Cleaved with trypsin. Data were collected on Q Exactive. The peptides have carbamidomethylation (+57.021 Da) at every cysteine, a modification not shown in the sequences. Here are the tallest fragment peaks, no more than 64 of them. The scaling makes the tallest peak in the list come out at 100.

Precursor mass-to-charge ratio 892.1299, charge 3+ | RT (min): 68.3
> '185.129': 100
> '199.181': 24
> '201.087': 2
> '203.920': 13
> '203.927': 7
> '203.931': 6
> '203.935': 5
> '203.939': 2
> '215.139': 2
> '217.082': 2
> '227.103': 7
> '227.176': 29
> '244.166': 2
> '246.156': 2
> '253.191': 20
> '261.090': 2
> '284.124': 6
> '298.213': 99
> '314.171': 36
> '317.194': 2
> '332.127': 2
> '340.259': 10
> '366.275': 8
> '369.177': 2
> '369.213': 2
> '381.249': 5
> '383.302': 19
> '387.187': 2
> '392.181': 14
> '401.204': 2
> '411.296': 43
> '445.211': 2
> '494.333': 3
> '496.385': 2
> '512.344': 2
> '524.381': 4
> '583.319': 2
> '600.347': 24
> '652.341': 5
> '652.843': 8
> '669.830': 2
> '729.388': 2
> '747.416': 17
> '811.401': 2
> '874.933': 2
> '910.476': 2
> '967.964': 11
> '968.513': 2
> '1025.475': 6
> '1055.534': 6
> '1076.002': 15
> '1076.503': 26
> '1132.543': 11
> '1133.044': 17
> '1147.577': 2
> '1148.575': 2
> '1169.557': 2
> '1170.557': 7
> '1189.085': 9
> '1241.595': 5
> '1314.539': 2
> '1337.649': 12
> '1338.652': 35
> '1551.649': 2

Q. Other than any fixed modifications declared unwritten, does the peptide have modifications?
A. None to report.

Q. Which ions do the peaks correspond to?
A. [(246.156, "y2 +AR"), (317.194, "y3 +A"), (600.347, "y6 +PSV"), (729.388, "y7 +E"), (1147.577, "y11"), (652.341, "y12++ +R"), (874.933, "y16++"), (967.964, "y18++ +GE"), (1025.475, "y19++ +D"), (1076.002, "y20++ +T"), (1132.543, "y21++ +I"), (1189.085, "y22++ +L"), (185.129, "b2 +IA"), (298.213, "b3 +I"), (411.296, "b4 +L"), (524.381, "b5 +I"), (583.319, "y6-NH3"), (383.302, "a4"), (496.385, "a5"), (199.181, "int IL-CO"), (215.139, "int IT"), (217.082, "int TD"), (227.103, "int EP"), (227.176, "int IL"), (340.259, "int ILI"), (387.187, "int ITDG"), (652.843, "y12++ isotope"), (1076.503, "y20++ isotope"), (1133.044, "y21++ isotope"), (1148.575, "y11 isotope")]

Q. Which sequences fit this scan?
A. IAILITDGEQTTDRGPYTEPSVAAR
ID confidence: 0.99

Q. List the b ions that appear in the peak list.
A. b2, b3, b4 and b5.